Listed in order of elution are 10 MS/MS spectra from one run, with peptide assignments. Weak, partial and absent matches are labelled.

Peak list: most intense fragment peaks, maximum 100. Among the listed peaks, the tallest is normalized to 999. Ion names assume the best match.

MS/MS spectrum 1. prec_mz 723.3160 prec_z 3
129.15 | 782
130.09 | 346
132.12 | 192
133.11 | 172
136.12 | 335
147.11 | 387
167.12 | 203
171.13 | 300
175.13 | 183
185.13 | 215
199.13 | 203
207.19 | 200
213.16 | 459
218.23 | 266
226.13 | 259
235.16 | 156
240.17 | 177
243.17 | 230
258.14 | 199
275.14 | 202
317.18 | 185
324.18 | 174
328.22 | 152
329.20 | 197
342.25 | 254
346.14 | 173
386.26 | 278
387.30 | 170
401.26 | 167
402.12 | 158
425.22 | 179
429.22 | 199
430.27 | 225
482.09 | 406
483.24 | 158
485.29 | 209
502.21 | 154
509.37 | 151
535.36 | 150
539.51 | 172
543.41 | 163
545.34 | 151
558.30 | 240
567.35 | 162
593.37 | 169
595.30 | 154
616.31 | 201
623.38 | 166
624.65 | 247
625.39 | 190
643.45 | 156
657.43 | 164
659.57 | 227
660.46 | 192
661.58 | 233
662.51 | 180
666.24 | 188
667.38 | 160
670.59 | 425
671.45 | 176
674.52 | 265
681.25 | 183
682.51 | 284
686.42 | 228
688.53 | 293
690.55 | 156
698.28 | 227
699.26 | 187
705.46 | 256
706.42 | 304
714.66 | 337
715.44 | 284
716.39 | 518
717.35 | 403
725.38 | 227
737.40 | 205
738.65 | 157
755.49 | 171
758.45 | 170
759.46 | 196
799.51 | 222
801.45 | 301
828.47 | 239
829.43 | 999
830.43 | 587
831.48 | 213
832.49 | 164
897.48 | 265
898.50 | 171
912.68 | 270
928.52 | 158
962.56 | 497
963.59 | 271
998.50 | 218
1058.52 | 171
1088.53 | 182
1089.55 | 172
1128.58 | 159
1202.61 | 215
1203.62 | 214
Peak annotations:
m/z 147.11: y1 +K
m/z 218.23: y2 +A
m/z 346.14: y3 +Q
m/z 509.37: y4 +Y
m/z 623.38: y5 +N
m/z 737.40: y6 +N
m/z 897.48: y7 +C[+57.0215]
m/z 998.50: y8 +T
m/z 670.59: y11++ +PDE
m/z 755.49: y13++ +GI
m/z 429.22: b3 +[+57.0215]-YAH
m/z 558.30: b4 +E
m/z 829.43: b7 +TGI
m/z 129.15: y1-H2O
m/z 328.22: y3-H2O
m/z 329.20: y3-NH3
m/z 401.26: a3
m/z 801.45: a7
m/z 716.39: b6 or b12++
m/z 136.12: imm(Y)
m/z 898.50: y7 isotope
Interpretation: [+57.0215]-YAHETGIPDETC[+57.0215]NNYQAK
Posterior probability: 0.40
Alternatives: YAH[+57.0215]ETGIPDETC[+57.0215]NNYQAK (prob. 0.35); something else (prob. 0.25)
Localization is not certain.

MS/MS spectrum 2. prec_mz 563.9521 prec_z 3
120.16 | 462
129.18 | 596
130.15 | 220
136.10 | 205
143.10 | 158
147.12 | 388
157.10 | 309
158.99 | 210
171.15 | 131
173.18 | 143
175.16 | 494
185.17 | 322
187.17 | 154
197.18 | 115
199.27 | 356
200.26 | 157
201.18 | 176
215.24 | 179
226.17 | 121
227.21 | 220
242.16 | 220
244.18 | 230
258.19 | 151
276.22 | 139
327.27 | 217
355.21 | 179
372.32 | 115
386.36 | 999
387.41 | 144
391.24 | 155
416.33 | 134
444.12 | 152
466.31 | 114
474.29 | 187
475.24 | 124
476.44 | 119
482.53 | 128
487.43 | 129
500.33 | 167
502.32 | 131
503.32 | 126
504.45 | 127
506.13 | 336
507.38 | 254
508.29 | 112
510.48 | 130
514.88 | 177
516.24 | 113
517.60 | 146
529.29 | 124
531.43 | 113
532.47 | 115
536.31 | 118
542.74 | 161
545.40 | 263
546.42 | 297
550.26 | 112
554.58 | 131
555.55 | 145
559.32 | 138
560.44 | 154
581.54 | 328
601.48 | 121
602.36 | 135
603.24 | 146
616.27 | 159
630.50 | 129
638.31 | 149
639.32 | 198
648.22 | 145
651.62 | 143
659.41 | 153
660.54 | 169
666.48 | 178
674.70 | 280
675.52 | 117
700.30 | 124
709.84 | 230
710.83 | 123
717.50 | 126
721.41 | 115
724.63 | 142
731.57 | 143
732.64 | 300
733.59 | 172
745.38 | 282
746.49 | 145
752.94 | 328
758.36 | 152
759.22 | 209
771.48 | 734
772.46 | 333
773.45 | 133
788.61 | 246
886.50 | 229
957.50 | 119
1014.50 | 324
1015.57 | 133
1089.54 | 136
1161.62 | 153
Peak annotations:
m/z 416.33: y3 +IKR
m/z 545.40: y4 +E
m/z 771.48: y6 +PE
m/z 386.36: y6++
m/z 886.50: y7 +D
m/z 957.50: y8 +A
m/z 1014.50: y9 +G
m/z 1161.62: y10 +F
m/z 581.54: y10++
m/z 666.48: y12++ +GL
m/z 709.84: y13++ +S
m/z 506.13: y14+++ +P
m/z 529.29: b6
m/z 147.12: a2
m/z 244.18: a3
m/z 157.10: b2-H2O or y1-H2O
m/z 175.16: y1 or b2
m/z 758.36: y14++ or b15++
m/z 120.16: imm(F)
m/z 772.46: y6 isotope
m/z 1015.57: y9 isotope
Interpretation: SSPSGLFGADPEEIKR
Posterior probability: 0.99
Alternatives: none found
Mods: none; Chemical formula: C73H116N20O26; Mass error: -1.5 ppm; Intensity explained: 33%

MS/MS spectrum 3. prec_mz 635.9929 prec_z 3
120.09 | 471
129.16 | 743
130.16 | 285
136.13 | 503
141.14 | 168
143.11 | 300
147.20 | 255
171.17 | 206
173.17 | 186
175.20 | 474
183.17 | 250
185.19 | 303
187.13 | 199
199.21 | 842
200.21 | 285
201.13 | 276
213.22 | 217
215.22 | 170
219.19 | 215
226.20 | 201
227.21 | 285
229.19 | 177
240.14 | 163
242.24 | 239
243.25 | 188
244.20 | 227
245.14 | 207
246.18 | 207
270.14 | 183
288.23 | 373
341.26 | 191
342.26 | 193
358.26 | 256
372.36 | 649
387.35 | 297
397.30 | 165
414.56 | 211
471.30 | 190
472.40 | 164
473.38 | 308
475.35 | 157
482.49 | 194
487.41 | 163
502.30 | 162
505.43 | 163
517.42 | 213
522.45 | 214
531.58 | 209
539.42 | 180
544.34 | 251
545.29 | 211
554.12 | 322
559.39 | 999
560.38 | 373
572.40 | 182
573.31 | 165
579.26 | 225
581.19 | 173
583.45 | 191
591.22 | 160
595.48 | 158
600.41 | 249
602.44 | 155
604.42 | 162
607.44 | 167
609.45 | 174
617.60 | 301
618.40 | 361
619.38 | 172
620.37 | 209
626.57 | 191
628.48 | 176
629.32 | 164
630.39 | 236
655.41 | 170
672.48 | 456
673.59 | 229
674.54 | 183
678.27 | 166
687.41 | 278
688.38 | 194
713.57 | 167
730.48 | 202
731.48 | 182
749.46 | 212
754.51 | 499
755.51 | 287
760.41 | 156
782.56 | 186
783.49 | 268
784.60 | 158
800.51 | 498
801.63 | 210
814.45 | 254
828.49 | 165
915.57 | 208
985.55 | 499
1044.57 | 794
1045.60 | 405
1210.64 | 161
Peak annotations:
m/z 175.20: y1 +R
m/z 288.23: y2 +L
m/z 387.35: y3 +V
m/z 502.30: y4 +D
m/z 559.39: y5 +G
m/z 672.48: y6 +I
m/z 800.51: y7 +Q
m/z 915.57: y8 +D
m/z 358.26: b3 +[+57.0215]-KGD
m/z 600.41: b5 +NK
m/z 828.49: b7 +ID
m/z 554.12: b9++ +YD
m/z 760.41: b13++
m/z 655.41: y6-NH3
m/z 783.49: y7-NH3
m/z 226.20: b2-NH3
m/z 487.41: b8-H2O++
m/z 215.22: a2
m/z 630.39: precursor-H2O+++
m/z 136.13: imm(Y)
m/z 560.38: y5 isotope
m/z 673.59: y6 isotope
m/z 784.60: y7-NH3 isotope
m/z 801.63: y7 isotope
Interpretation: [+57.0215]-KGDNKIDYDQIGDVLR
Posterior probability: 0.65
Alternatives: KGD[+57.0215]NKIDYDQIGDVLR (prob. 0.10); something else (prob. 0.25)
Localization is not certain.

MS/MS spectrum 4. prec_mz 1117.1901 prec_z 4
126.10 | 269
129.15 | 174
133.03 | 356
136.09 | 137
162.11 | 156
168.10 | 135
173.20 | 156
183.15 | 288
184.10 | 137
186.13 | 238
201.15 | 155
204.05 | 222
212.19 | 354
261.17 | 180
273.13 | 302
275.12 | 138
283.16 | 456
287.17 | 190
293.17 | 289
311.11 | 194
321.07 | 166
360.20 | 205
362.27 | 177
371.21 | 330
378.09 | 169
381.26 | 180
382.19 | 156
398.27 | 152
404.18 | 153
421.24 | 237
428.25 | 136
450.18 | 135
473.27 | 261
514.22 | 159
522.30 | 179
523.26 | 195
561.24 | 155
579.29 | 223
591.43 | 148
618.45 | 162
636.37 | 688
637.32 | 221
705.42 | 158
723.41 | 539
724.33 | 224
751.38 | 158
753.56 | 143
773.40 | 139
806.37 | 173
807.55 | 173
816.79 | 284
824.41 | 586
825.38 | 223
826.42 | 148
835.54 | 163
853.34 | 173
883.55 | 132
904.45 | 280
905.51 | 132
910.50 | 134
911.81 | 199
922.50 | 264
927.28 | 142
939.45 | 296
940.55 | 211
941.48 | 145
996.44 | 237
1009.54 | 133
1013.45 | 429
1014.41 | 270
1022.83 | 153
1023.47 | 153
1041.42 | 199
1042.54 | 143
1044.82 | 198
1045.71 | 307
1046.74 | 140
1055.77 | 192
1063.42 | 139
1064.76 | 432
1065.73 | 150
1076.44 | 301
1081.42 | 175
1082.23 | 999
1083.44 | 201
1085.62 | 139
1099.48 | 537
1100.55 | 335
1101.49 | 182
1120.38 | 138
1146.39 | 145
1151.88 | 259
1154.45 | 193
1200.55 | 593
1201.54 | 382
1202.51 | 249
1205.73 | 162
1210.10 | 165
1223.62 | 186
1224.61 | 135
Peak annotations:
m/z 261.17: y2 +NK
m/z 421.24: y3 +C[+57.0215]
m/z 522.30: y4 +T
m/z 579.29: y5 +G
m/z 723.41: y7 +SG
m/z 824.41: y8 +T
m/z 939.45: y9 +D
m/z 1099.48: y10 +C[+57.0215]
m/z 1200.55: y11 +T
m/z 201.15: b2 +LS
m/z 473.27: b5 +SGQ
m/z 853.34: b8 +YGC[+57.0215]
m/z 1013.45: b9 +C[+57.0215]
m/z 1223.62: b11 +PL
m/z 129.15: y1-H2O
m/z 404.18: y3-NH3
m/z 806.37: y8-H2O
m/z 1081.42: y10-H2O
m/z 183.15: b2-H2O
m/z 996.44: b9-NH3
m/z 173.20: a2
m/z 636.37: y6 or b6
m/z 136.09: imm(Y)
m/z 724.33: y7 isotope
m/z 825.38: y8 isotope
m/z 940.55: y9 isotope
m/z 1014.41: b9 isotope
m/z 1100.55: y10 isotope
m/z 1201.54: y11 isotope
m/z 1224.61: b11 isotope
Interpretation: LSSGQYGC[+57.0215]C[+57.0215]PLPNAVC[+57.0215]C[+57.0215]SDHIHC[+57.0215]C[+57.0215]PNGYTC[+57.0215]DTSGGTC[+57.0215]NK selected as M+1
Posterior probability: 0.85
Alternatives: something else (prob. 0.15)
Mods: carbamidomethylation on C8, carbamidomethylation on C9, carbamidomethylation on C16, carbamidomethylation on C17, carbamidomethylation on C23, carbamidomethylation on C24, carbamidomethylation on C30 and carbamidomethylation on C37; Chemical formula: C176H270N56O65S8; Intensity explained: 37%

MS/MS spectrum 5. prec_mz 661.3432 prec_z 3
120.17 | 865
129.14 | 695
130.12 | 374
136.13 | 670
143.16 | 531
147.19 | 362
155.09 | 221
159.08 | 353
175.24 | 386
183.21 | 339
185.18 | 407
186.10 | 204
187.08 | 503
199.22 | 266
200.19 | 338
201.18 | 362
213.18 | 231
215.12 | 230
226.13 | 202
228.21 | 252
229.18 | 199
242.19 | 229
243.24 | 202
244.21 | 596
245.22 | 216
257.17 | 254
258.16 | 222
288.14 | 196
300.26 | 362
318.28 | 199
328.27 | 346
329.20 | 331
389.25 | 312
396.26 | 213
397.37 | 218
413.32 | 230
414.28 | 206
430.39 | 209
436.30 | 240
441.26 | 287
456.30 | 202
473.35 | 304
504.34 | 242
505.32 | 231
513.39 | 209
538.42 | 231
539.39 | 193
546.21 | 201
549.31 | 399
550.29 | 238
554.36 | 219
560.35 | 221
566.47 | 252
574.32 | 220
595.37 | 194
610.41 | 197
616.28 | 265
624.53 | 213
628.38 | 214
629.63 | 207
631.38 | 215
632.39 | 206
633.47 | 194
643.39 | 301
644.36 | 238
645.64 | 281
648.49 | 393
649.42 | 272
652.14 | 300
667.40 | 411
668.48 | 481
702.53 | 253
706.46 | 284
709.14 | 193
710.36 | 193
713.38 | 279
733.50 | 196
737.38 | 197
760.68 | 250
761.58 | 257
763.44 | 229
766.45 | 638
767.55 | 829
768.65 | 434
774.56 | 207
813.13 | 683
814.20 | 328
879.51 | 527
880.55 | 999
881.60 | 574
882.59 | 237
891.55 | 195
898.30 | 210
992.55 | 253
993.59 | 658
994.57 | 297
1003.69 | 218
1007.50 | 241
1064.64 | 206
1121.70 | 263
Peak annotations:
m/z 175.24: y1 +R
m/z 436.30: y4 +FGG
m/z 549.31: y5 +I
m/z 648.49: y6 +V
m/z 761.58: y7 +I
m/z 1003.69: y9 +NQ
m/z 566.47: y10++ +K
m/z 645.64: y12++ +AS
m/z 813.13: y15++ +GYD
m/z 898.30: y17++ +GI
m/z 187.08: b2 +DA
m/z 244.21: b3 +G
m/z 763.44: b8
m/z 667.40: b13++
m/z 226.13: b3-H2O
m/z 396.26: b5-H2O
m/z 159.08: a2
m/z 120.17: imm(F)
m/z 136.13: imm(Y)
Interpretation: DAGIGYDASKNQIVIFGGR selected as M+1
Posterior probability: 0.99
Alternatives: none found
Mods: none; Chemical formula: C87H137N25O28; Intensity explained: 23%; Source protein: Cytochrome b561 domain-containing protein (A0A913YFM5); Taxon: Exaiptasia diaphana

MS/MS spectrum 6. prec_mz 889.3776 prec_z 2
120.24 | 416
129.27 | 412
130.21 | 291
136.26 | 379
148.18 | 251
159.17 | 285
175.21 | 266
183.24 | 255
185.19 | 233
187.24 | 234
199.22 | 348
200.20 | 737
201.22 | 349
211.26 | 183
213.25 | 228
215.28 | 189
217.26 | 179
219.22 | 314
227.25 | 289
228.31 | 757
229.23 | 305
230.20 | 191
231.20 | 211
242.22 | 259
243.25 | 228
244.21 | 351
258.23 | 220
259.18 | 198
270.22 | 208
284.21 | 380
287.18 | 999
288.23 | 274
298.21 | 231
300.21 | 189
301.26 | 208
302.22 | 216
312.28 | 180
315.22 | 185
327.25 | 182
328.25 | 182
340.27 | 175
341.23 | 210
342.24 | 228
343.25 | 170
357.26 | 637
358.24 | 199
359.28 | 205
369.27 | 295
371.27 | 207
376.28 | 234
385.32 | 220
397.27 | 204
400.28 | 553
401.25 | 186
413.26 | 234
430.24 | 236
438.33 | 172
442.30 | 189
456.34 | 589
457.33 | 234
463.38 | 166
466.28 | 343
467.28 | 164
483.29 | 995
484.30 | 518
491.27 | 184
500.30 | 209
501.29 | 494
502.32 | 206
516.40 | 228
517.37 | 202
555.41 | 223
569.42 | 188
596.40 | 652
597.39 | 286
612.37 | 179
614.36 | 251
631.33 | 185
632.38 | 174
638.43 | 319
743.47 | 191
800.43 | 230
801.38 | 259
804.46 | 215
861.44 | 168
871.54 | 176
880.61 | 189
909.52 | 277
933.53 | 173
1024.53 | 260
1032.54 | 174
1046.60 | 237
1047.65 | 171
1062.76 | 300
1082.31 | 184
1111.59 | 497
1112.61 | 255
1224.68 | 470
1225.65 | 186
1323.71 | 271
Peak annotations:
m/z 148.18: y1 +E
m/z 219.22: y2 +A
m/z 287.18: b2 +[+57.0215]-DN
m/z 400.28: b3 +L
m/z 501.29: b4 +T
m/z 614.36: b5 +L
m/z 800.43: b6 +W
m/z 631.33: y6-NH3
m/z 270.22: b2-NH3
m/z 483.29: b4-H2O
m/z 596.40: b5-H2O
m/z 880.61: precursor-H2O++
m/z 159.17: imm(W)
m/z 401.25: b3 isotope
m/z 502.32: b4 isotope
Interpretation: [+57.0215]-DNLTLWNSEADDQAE
Posterior probability: 0.75
Alternatives: something else (prob. 0.25)

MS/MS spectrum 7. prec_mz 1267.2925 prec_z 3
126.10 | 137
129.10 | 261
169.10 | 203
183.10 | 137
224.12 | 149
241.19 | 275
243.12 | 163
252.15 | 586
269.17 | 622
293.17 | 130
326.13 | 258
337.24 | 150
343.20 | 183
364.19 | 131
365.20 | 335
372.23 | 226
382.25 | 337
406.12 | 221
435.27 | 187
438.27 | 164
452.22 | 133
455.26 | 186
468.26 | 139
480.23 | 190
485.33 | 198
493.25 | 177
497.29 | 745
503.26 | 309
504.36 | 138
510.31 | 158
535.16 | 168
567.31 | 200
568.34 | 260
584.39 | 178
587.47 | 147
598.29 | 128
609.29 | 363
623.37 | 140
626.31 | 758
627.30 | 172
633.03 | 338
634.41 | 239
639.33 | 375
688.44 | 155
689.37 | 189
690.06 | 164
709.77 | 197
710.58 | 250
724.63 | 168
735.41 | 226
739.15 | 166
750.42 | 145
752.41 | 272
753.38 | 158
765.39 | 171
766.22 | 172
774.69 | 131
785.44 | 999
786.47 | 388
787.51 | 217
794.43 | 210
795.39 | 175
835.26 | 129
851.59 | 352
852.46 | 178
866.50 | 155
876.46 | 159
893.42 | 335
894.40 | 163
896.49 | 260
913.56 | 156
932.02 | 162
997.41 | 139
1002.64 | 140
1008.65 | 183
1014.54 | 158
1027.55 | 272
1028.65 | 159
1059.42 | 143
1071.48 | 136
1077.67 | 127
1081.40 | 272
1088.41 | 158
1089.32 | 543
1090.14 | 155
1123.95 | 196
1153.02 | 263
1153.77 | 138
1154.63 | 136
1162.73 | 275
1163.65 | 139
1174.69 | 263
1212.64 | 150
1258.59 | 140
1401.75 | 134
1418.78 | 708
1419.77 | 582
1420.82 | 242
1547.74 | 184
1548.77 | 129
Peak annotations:
m/z 343.20: y3 +PVK
m/z 503.26: y4 +C[+57.0215]
m/z 688.44: y6 +GK
m/z 785.44: y7 +P
m/z 913.56: y8 +Q
m/z 1027.55: y9 +N
m/z 1174.69: y10 +F
m/z 1418.78: y12 +PF
m/z 866.50: y15++ +AIE
m/z 1081.40: y20++
m/z 1162.73: y21++ +Y
m/z 269.17: b2 +[+57.0215]-NP
m/z 382.25: b3 +I
m/z 497.29: b4 +D
m/z 626.31: b5 +E
m/z 794.43: b7 +PA
m/z 893.42: b8 +V
m/z 633.03: b11++ +NQE
m/z 129.10: y1-H2O
m/z 485.33: y4-H2O
m/z 896.49: y8-NH3
m/z 1401.75: y12-NH3
m/z 364.19: b3-H2O
m/z 365.20: b3-NH3
m/z 480.23: b4-NH3
m/z 609.29: b5-NH3
m/z 876.46: b8-NH3
m/z 241.19: a2
m/z 598.29: a5
m/z 252.15: b2-NH3 or y4++
m/z 1547.74: y13 or b28-H2O++
m/z 504.36: y4 isotope
m/z 627.30: b5 isotope
m/z 786.47: y7 isotope
m/z 894.40: b8 isotope
m/z 1028.65: y9 isotope
m/z 1419.77: y12 isotope
Interpretation: [+57.0215]-NPIDEPAVNQELVYGVDASAIEPFFNQPGKC[+57.0215]PVK
Posterior probability: 0.60
Alternatives: something else (prob. 0.40)

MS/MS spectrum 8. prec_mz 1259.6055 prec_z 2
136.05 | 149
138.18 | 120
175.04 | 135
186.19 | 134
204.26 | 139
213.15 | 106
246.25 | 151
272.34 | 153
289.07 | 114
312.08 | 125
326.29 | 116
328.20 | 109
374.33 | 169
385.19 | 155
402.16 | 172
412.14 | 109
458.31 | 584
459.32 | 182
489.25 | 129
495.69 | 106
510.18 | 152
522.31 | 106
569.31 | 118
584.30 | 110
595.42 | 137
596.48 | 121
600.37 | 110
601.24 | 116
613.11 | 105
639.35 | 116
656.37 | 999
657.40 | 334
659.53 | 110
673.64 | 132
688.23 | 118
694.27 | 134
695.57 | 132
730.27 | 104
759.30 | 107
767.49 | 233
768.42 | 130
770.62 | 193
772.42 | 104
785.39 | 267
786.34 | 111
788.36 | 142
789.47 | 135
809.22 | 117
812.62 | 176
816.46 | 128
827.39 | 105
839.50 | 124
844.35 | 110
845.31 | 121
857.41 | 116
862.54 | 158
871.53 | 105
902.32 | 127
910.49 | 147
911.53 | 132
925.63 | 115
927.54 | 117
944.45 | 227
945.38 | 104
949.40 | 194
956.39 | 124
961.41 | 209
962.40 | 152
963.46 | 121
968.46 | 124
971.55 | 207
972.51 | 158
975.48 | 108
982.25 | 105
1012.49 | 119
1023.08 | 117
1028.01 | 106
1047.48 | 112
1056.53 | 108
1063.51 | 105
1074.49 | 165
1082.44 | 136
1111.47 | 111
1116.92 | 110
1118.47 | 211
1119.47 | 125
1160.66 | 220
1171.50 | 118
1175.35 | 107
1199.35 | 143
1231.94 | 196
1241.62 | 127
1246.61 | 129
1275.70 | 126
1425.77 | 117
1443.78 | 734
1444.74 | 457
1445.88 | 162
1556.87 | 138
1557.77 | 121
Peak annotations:
m/z 246.25: y2 +VK
m/z 458.31: y4 +PD
m/z 656.37: y6 +PT
m/z 785.39: y7 +E
m/z 971.55: y8 +W
m/z 1118.47: y9 +F
m/z 1443.78: y12 +PDL
m/z 1556.87: y13 +L
m/z 175.04: b2 +SS
m/z 289.07: b3 +N
m/z 402.16: b4 +L
m/z 489.25: b5 +S
m/z 961.41: b9
m/z 1074.49: b10 +L
m/z 1171.50: b11 +P
m/z 639.35: y6-NH3
m/z 385.19: b4-NH3
m/z 600.37: b6-H2O
m/z 601.24: b6-NH3
m/z 730.27: b7-NH3
m/z 844.35: b8-H2O
m/z 845.31: b8-NH3
m/z 944.45: b9-NH3
m/z 1056.53: b10-H2O
m/z 459.32: y4 isotope
m/z 657.40: y6 isotope
m/z 786.34: y7 isotope
m/z 945.38: b9-NH3 isotope
m/z 962.40: b9 isotope
m/z 972.51: y8 isotope
m/z 1119.47: y9 isotope
m/z 1444.74: y12 isotope
m/z 1557.77: y13 isotope
Interpretation: SSNLSEEDVLPDLFWEPTPDVK selected as M+1
Posterior probability: 0.99
Alternatives: none found
Mods: none; Chemical formula: C113H169N25O40; Intensity explained: 45%

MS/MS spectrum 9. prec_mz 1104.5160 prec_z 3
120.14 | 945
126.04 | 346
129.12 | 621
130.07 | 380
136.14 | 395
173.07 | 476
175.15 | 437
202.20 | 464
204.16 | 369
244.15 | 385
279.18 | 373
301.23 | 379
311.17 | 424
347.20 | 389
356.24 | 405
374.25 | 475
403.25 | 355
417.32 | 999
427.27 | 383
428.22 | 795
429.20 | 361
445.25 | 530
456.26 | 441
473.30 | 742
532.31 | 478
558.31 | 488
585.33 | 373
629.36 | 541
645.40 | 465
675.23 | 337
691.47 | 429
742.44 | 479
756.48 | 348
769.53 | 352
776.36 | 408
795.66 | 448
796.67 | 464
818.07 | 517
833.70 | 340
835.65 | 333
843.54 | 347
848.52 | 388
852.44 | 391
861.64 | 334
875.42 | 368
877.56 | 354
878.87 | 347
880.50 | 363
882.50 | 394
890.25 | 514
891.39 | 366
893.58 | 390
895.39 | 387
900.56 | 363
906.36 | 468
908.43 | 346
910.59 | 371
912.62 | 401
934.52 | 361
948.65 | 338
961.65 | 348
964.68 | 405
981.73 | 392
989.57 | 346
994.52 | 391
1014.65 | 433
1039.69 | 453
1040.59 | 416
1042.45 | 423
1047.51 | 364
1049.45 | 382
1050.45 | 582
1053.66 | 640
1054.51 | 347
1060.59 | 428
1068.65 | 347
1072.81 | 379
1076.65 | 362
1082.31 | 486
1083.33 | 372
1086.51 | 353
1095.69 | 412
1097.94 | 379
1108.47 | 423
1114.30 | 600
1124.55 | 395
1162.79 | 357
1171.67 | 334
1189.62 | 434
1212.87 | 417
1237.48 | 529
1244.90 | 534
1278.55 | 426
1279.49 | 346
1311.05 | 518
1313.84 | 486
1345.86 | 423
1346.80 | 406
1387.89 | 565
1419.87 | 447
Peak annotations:
m/z 175.15: y1 +R
m/z 417.32: y3 +QN
m/z 532.31: y4 +D
m/z 645.40: y5 +I
m/z 906.36: y7 +NM[+15.9949]
m/z 1053.66: y8 +F
m/z 1124.55: y9 +A
m/z 893.58: y14++
m/z 1244.90: y20++
m/z 1345.86: y22++ +AM
m/z 173.07: b2 +AT
m/z 374.25: b4 +SN
m/z 473.30: b5 +V
m/z 691.47: b7 or y11++
m/z 1097.94: precursor-H2O+++
m/z 120.14: imm(F)
m/z 1054.51: y8 isotope
Interpretation: ATSNVFAMFDQAQIQEFKEAFNM[+15.9949]IDQNR selected as M+2
Posterior probability: 0.65
Alternatives: ATSNVFAM[+15.9949]FDQAQIQEFKEAFNMIDQNR selected as M+2 (prob. 0.25)
Localization is not certain.

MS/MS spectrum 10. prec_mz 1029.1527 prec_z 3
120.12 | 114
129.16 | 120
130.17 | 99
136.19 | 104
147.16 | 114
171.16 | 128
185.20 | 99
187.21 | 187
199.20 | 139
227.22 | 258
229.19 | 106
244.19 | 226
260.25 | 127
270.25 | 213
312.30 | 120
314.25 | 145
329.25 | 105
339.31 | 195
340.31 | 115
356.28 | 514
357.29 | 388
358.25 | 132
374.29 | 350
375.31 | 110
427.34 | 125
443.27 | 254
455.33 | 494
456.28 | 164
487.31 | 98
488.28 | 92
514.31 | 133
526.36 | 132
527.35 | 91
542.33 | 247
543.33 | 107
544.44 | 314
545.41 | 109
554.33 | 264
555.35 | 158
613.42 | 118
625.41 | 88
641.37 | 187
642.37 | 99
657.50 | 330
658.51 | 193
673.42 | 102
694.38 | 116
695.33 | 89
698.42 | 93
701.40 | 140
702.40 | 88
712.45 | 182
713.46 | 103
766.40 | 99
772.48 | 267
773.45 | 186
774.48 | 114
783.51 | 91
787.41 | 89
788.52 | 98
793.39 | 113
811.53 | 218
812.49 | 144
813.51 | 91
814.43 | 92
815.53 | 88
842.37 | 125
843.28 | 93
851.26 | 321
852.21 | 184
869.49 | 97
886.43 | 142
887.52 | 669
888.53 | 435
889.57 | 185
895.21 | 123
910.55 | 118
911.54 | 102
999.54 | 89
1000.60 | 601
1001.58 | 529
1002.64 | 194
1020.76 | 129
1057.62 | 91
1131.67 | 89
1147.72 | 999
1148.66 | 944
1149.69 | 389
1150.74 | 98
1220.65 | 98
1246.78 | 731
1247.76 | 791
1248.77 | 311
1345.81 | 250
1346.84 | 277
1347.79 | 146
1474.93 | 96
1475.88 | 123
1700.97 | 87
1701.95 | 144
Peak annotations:
m/z 147.16: y1 +K
m/z 244.19: y2 +P
m/z 171.16: y3++ +P
m/z 455.33: y4 +N
m/z 526.36: y5 +A
m/z 887.52: y8 +NSC[+57.0215]
m/z 187.21: b3++ +KPF
m/z 842.37: b7
m/z 1346.84: b11
m/z 129.16: y1-H2O
m/z 869.49: y8-H2O
m/z 356.28: b3-NH3
m/z 120.12: imm(F)
m/z 136.19: imm(Y)
m/z 456.28: y4 isotope
m/z 888.53: y8 isotope
m/z 1347.79: b11 isotope
Interpretation: KPFPE[+57.0215]GEEIVYDGKTYKC[+57.0215]NSC[+57.0215]ANPPK
Posterior probability: 0.55
Alternatives: [+57.0215]-KPFPEGEEIVYDGKTYKC[+57.0215]NSC[+57.0215]ANPPK (prob. 0.10); something else (prob. 0.35)
Localization is not certain.

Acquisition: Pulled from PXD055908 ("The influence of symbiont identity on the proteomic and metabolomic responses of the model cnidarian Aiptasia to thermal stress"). Sampled organism(s): Exaiptasia diaphana. Host fraction separated from symbionts by centrifugation, freeze-dried; proteins from metabolite-extraction pellet by filter-aided prep (SDC, reduction, alkylation, trypsin), C18 desalting; nanoLC C18 gradient, Orbitrap Fusion Lumos DDA top-20 HCD, ion-trap MS2. Experimental condition: material: host tissue fraction (symbionts removed). Cleavage enzyme: trypsin. Instrument and fragmentation method: Orbitrap Fusion Lumos, HCD. Low-resolution MS/MS; allow 0.5 m/z on fragment masses.